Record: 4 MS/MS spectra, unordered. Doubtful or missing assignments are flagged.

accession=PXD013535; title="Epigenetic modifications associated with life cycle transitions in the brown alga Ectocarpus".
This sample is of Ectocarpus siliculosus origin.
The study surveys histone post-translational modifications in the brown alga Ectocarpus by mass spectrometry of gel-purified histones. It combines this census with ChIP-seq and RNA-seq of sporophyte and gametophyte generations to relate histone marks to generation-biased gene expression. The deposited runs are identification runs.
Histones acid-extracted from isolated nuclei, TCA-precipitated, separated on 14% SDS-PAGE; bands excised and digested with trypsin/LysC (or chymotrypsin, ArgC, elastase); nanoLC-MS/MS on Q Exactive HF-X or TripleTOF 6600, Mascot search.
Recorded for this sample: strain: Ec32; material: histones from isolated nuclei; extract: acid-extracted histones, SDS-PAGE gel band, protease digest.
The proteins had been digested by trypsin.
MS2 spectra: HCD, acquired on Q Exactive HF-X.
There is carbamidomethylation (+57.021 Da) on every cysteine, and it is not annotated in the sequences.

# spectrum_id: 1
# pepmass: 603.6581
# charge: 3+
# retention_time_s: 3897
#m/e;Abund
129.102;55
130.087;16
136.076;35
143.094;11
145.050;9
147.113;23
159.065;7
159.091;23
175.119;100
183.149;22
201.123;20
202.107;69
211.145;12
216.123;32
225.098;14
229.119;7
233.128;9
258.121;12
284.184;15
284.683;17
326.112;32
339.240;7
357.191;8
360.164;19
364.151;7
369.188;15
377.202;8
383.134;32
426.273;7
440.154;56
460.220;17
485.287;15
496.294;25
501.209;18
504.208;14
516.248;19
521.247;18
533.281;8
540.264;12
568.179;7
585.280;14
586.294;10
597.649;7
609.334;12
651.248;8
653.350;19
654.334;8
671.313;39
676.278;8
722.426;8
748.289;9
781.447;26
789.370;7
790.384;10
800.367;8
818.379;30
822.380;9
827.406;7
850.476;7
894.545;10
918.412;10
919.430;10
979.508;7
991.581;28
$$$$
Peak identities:
mz,ion
147.113,y1
377.202,y3
540.264,y4
653.350,y5
781.447,y6
991.581,y8
496.294,y8++
225.098,b2
501.209,b4
671.313,b6
818.379,b7
129.102,y1-H2O
130.087,y1-NH3
800.367,b7-H2O
790.384,a7
597.649,p-H2O+++
339.240,int(PIK)
364.151,int(SEF)
136.076,immonium Y
Suggested sequence: HSEFIGFPIKLYTEK
Certainty: 99%

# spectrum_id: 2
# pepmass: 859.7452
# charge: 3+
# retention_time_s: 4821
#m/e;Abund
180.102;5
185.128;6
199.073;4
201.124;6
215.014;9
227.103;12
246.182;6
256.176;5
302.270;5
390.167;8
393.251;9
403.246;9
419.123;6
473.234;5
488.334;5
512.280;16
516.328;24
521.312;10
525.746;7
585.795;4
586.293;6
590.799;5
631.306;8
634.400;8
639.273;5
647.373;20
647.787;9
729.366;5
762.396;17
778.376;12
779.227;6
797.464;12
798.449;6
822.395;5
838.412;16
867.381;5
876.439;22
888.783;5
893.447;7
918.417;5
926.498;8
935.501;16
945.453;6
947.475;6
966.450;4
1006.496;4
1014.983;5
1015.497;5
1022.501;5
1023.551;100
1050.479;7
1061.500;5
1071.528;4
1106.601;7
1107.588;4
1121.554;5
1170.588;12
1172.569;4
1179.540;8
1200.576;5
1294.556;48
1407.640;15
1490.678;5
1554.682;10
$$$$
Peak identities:
mz,ion
246.182,y2
393.251,y3
521.312,y4
634.400,y5
797.464,y6
926.498,y7
1023.551,y8
512.280,y8++
1170.588,y9
585.795,y9++
256.176,b2
403.246,b3
516.328,b4
647.373,b5
762.396,b6
876.439,b7
1179.540,b9
1294.556,b10
647.787,b10++
1407.640,b11
1554.682,b12
639.273,b10-NH3++
1490.678,b12-CH4SO
488.334,a4
838.412,p-CH4SO+++
227.103,int(PE)
390.167,int(PEY)
419.123,int(CE(+14.02)D)
631.306,int(PEYLQ)
778.376,int(PEYLQF)
586.293,y9++ 13C
Suggested sequence: RVFIMDNCE(+14.02)DLM(+15.99)PEYLQFVK
Certainty: 80%
Alternative assignments: RVFIMDNCED(+14.02)LM(+15.99)PEYLQFVK (15%)
Localization is not certain.

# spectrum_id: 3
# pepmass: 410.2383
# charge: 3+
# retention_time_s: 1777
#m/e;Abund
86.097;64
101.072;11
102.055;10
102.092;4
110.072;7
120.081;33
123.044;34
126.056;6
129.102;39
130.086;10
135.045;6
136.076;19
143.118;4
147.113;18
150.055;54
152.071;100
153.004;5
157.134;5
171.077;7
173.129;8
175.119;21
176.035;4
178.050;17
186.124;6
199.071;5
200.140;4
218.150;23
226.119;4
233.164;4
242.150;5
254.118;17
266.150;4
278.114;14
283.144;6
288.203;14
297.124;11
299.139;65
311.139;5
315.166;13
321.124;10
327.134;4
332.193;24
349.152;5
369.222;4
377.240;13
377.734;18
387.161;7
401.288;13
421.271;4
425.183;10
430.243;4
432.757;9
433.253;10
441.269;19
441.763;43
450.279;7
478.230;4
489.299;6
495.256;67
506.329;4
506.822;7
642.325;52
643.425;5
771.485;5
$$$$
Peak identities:
mz,ion
175.119,y1
288.203,y2
401.288,y3
643.425,y5
771.485,y6
450.279,y7++
506.822,y8++
377.734,y6-NH3++
441.763,y7-NH3++
199.071,b2-H2O
102.055,a1
86.097,immonium L/I
101.072,immonium Q
Suggested sequence: ESLQQNKILR
Certainty: 99%

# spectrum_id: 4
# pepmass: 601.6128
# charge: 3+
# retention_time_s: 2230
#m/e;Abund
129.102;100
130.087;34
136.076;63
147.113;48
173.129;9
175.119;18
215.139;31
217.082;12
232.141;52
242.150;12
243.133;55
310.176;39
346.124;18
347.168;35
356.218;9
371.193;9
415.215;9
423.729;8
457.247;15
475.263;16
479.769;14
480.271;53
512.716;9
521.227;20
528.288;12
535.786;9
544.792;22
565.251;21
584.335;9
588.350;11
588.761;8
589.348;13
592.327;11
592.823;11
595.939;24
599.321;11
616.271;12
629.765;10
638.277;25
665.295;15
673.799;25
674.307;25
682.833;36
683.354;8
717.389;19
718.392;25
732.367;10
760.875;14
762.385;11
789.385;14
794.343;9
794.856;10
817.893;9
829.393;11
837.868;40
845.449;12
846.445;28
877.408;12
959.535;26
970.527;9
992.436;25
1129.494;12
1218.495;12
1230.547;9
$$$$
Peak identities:
mz,ion
147.113,y1
310.176,y2
457.247,y3
528.288,y4
599.321,y5
762.385,y6
877.408,y7
992.436,y8
1129.494,y9
565.251,y9++
1230.547,y10
794.343,y13++
837.868,y14++
521.227,b9++
638.277,b11++
673.799,b12++
129.102,y1-H2O
130.087,y1-NH3
512.716,b9-NH3++
629.765,b11-NH3++
595.939,p-NH3+++
346.124,int(SEE)
136.076,immonium Y
Suggested sequence: KSEEVTHDDYAAFYK
Certainty: 99%